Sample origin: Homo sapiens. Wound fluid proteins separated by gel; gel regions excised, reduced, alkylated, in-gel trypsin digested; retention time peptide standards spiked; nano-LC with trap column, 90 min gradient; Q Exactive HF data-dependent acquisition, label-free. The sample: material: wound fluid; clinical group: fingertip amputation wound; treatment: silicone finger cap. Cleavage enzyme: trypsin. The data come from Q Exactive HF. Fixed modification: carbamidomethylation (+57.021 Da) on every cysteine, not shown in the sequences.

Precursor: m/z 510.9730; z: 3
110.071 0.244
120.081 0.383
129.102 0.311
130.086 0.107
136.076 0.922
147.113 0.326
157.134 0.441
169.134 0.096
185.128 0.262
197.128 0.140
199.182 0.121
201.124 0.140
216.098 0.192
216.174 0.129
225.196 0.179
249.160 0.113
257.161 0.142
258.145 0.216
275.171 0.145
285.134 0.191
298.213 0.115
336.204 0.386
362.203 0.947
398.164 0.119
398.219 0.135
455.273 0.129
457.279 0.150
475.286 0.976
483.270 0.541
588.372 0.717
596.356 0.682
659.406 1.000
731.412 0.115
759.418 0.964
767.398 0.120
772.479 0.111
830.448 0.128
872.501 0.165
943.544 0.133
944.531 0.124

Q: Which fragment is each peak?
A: 147.113 (y1 +K) | 275.171 (y2 +Q) | 362.203 (y3 +S) | 475.286 (y4 +L) | 588.372 (y5 +I) | 659.406 (y6 +A) | 336.204 (b3 +VVH) | 483.270 (b4 +F) | 596.356 (b5 +I) | 759.418 (b6 +Y) | 872.501 (b7 +I) | 943.544 (b8 +A) | 129.102 (y1-H2O) | 130.086 (y1-NH3) | 257.161 (y2-H2O) | 258.145 (y2-NH3) | 457.279 (y4-H2O) | 455.273 (a4) | 157.134 (int. IA-CO) | 185.128 (int. IA) | 201.124 (int. LS) | 216.098 (int. SQ) | 285.134 (int. HF) | 298.213 (int. IAI) | 398.219 (int. HFI) | 110.071 (H immonium) | 120.081 (F immonium) | 136.076 (Y immonium)

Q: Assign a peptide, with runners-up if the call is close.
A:
- VVHFIYIAILSQK (99%)